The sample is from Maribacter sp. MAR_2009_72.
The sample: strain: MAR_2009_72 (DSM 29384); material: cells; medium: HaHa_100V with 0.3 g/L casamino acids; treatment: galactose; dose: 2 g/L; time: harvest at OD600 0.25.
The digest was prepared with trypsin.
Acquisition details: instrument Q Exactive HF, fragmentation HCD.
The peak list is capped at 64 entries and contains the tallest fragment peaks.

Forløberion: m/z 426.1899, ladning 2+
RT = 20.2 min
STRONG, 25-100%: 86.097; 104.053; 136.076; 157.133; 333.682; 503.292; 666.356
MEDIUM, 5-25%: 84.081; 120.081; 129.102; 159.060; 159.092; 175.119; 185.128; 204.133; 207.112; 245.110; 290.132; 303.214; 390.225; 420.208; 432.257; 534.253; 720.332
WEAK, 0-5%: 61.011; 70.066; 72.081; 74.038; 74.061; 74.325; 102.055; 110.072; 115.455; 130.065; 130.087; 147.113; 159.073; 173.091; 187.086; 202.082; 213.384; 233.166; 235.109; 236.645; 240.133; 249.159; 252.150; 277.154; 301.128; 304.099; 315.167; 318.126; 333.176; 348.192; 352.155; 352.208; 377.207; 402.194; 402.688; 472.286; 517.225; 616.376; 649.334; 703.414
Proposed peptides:
#1 MWNSEGK (confidence 0.99)
Modified residues: none | Formula: C36H54N10O12S | Calculated mass: 850.3643 Da | Mass error: +1.1 ppm
Peaks accounted for:
imm K-NH3 84.081
imm E 102.055
imm M 104.053
y1-H2O 129.102
y1-NH3 130.087
y1 147.113
imm W 159.092
y2 204.133
a2 290.132
y3-H2O 315.167
b2 318.126
y3 333.176
y6-NH3 2+ 352.155
y4-H2O 402.194
y4 420.208
y5-NH3 517.225
y5 534.253
y6 720.332